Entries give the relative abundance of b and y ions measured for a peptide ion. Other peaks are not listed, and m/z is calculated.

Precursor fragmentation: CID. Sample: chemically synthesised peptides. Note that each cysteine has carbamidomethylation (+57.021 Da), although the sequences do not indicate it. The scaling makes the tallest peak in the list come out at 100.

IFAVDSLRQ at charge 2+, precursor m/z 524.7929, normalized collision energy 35
147.076 1 y1
252.150 1 y4²⁺
261.160 42 b2
303.178 9 y2
332.197 31 b3
359.198 1 y6²⁺
394.717 3 y7²⁺
416.262 6 y3
431.265 17 b4
451.758 6 b8²⁺
468.251 6 y8²⁺
503.294 17 y4
546.292 8 b5
618.321 62 y5
633.324 2 b6
717.389 33 y6
746.408 4 b7
788.426 100 y7
902.509 27 b8
935.495 6 y8

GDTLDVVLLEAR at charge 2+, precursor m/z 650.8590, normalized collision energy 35
246.156 20 y2
274.103 5 b3
375.199 74 y3
387.187 6 b4
400.255 1 y7²⁺
488.283 69 y4
502.214 8 b5
514.311 1 y9²⁺
564.835 9 y10²⁺
601.283 99 b6
601.367 99 y5
622.348 2 y11²⁺
700.351 100 b7
700.435 100 y6
799.504 21 y7
813.435 55 b8
914.531 42 y8
926.519 65 b9
1027.615 8 y9
1055.562 22 b10
1126.599 7 b11
1128.662 1 y10

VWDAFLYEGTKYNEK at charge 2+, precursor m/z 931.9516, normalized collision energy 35
276.155 1 y2
286.155 4 b2
390.198 10 y3
401.182 13 b3
420.217 1 y7²⁺
472.219 8 b4
484.738 1 y8²⁺
553.262 21 y4
566.269 3 y9²⁺
619.287 13 b5
622.812 1 y10²⁺
681.357 13 y5
731.864 66 y12²⁺
732.372 66 b6
737.356 2 b12²⁺
782.404 12 y6
789.378 52 y13²⁺
794.378 1 b13²⁺
839.426 60 y7
858.899 10 b14²⁺
882.417 23 y14²⁺
895.435 11 b7
968.468 44 y8
1024.477 9 b8
1081.499 3 b9
1131.532 100 y9
1182.547 5 b10
1244.616 64 y10
1310.642 5 b11
1391.684 30 y11
1462.721 11 y12
1473.705 11 b12
1577.748 13 y13
1587.748 7 b13
1716.790 9 b14

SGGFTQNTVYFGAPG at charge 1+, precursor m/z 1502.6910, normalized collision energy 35
448.219 1 y5
450.198 1 b5
578.257 1 b6
611.282 1 y6
692.300 2 b7
710.351 1 y7
793.348 2 b8
811.398 1 y8
892.416 9 b9
925.441 1 y9
1053.500 1 y10
1055.479 9 b10
1154.548 1 y11
1202.548 20 b11
1259.569 7 b12
1301.616 1 y12
1330.606 100 b13
1358.638 1 y13
1415.659 1 y14
1427.659 2 b14

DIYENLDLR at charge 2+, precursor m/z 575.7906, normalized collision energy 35
175.119 5 y1
229.118 24 b2
288.203 17 y2
315.682 1 y5²⁺
380.203 1 y6²⁺
392.182 15 b3
403.230 28 y3
461.735 99 y7²⁺
516.314 12 y4
518.277 3 y8²⁺
521.224 15 b4
630.357 34 y5
635.267 8 b5
748.351 14 b6
759.400 44 y6
863.378 8 b7
922.463 100 y7
976.462 6 b8
1035.547 1 y8

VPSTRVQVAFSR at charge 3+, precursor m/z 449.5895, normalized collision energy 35
175.119 3 y1
197.128 9 b2
205.113 1 y3²⁺
240.632 1 y4²⁺
262.151 1 y2
271.158 1 b5²⁺
284.160 1 b3
290.166 1 y5²⁺
320.692 1 b6²⁺
354.195 1 y6²⁺
384.722 5 b7²⁺
385.208 2 b4
403.730 1 y7²⁺
409.219 4 y3
434.256 2 b8²⁺
469.775 1 b9²⁺
480.257 4 y4
481.780 2 y8²⁺
532.304 3 y9²⁺
541.309 1 b5
543.309 6 b10²⁺
575.820 100 y10²⁺
579.325 3 y5
586.825 32 b11²⁺
624.346 42 y11²⁺
640.378 1 b6
707.383 1 y6
768.436 1 b7
806.452 1 y7
867.505 1 b8
938.542 1 b9

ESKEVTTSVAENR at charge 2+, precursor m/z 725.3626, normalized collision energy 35
217.082 1 b2
289.162 12 y2
337.671 1 b6²⁺
338.175 1 y6²⁺
345.177 3 b3
388.195 1 b7²⁺
418.204 7 y3
439.222 2 y8²⁺
474.219 10 b4
481.245 1 b9²⁺
488.757 1 y9²⁺
489.242 28 y4
516.764 1 b10²⁺
553.278 1 y10²⁺
573.288 13 b5
581.285 1 b11²⁺
588.310 13 y5
617.325 23 y11²⁺
638.307 6 b12²⁺
660.841 23 y12²⁺
674.336 5 b6
675.342 29 y6
775.383 3 b7
776.390 37 y7
862.415 3 b8
877.437 100 y8
961.484 6 b9
976.506 57 y9
1032.521 3 b10
1105.548 37 y10
1161.563 6 b11
1233.643 1 y11
1275.606 1 b12
1320.675 1 y12

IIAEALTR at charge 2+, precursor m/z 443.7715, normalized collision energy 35
175.119 1 y1
227.175 37 b2
276.167 4 y2
295.169 1 y5²⁺
298.213 6 b3
330.687 1 y6²⁺
387.229 2 y7²⁺
389.251 6 y3
427.255 4 b4
460.288 8 y4
498.292 4 b5
589.330 11 y5
611.376 3 b6
660.367 100 y6
712.424 1 b7
773.452 3 y7

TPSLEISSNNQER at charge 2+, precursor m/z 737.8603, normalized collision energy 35
199.108 1 b2
286.140 2 b3
304.162 3 y2
374.173 1 y6²⁺
399.224 6 b4
432.220 4 y3
474.231 1 y8²⁺
528.266 22 b5
538.752 1 y9²⁺
546.263 9 y4
595.294 2 y10²⁺
638.810 3 y11²⁺
641.350 23 b6
660.306 14 y5
687.336 13 y12²⁺
747.338 35 y6
815.415 1 b8
834.370 100 y7
929.457 3 b9
947.454 63 y8
1043.500 2 b10
1076.497 42 y9
1171.559 2 b11
1189.581 9 y10
1276.613 11 y11
1300.602 3 b12
1373.666 1 y12